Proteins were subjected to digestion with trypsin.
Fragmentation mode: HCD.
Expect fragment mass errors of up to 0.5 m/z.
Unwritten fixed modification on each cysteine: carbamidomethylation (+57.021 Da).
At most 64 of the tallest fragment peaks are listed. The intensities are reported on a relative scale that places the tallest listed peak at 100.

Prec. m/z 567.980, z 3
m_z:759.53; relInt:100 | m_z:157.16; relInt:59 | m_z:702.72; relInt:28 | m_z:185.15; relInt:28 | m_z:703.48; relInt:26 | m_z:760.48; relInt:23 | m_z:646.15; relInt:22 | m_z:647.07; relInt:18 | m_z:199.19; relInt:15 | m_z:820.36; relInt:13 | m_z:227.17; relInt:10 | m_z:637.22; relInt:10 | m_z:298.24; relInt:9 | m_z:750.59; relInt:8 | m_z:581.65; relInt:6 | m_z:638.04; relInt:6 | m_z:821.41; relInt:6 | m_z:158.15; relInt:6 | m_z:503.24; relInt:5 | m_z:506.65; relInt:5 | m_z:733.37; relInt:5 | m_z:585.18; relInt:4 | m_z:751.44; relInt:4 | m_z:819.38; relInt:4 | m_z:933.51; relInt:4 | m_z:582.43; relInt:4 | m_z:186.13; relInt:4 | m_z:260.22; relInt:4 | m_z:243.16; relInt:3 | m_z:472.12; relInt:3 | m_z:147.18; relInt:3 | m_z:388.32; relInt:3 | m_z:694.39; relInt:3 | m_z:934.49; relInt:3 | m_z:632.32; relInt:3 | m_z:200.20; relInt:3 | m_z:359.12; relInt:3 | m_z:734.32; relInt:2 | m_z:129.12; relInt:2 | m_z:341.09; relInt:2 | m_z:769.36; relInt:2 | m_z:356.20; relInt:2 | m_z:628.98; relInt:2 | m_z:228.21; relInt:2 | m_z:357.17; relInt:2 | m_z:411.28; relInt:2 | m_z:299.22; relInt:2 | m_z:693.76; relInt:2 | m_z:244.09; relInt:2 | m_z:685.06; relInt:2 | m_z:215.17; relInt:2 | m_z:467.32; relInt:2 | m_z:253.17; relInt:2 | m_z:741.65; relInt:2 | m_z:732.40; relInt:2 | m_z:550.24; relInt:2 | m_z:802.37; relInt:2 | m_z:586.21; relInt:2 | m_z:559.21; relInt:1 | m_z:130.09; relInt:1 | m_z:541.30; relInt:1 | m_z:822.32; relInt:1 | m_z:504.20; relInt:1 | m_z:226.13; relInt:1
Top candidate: AILLENDLSTEN(deam)KLK 0.99
Modifications: deamidation on N12; Cleavages seen: 11 of 14; Precursor neutral mass: 1700.918 Da; Order not fixed by the main ion series: A1-I2, E5-D7
Annotated peaks: 129.12 = y1-H2O, 147.18 = y1, 157.16 = a2, 185.15 = b2, 243.16 = y2-NH3, 260.22 = y2, 298.24 = b3, 388.32 = y3, 503.24 = y4, 504.20 = y4 M+1, 632.32 = y5, 637.22 = y11-H2O²⁺ or b6-NH3, 646.15 = y11²⁺, 702.72 = y12²⁺, 733.37 = y6, 734.32 = y6 M+1, 759.53 = y13²⁺, 769.36 = b7, 820.36 = y7, 821.41 = y7 M+1, 933.51 = y8, 934.49 = y8 M+1